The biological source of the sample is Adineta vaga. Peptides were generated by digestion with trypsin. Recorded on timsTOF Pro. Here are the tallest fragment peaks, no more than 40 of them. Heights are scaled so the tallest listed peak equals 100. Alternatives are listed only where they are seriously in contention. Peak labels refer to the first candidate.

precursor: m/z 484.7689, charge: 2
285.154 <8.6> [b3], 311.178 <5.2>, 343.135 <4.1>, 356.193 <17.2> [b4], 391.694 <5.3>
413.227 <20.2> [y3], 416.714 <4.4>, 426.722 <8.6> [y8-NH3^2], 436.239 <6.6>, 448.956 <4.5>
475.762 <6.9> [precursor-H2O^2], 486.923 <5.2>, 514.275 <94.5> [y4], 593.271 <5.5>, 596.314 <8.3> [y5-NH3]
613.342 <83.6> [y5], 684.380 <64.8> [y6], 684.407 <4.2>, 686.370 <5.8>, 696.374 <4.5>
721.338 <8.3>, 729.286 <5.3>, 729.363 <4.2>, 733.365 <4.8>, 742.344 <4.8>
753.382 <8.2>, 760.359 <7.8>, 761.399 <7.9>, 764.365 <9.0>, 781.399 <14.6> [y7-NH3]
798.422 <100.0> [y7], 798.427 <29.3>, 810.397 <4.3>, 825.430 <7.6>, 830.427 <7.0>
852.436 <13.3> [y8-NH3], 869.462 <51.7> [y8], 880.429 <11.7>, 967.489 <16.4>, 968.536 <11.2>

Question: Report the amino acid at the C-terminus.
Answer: It is arginine (R).

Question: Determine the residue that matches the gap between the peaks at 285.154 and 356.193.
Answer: The interval measures 71.039 and matches alanine (A), residue mass 71.037.

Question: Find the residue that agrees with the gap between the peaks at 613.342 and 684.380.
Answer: Observed difference: 71.038. Matching residue: alanine (A). Residue mass: 71.037.

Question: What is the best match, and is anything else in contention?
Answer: VANAVTHTR
Reliability: high, 99%
Next best: -

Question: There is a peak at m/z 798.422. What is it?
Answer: The ion y7 accounts for m/z 798.422: the last 7 residues (NAVTHTR), charge 1+.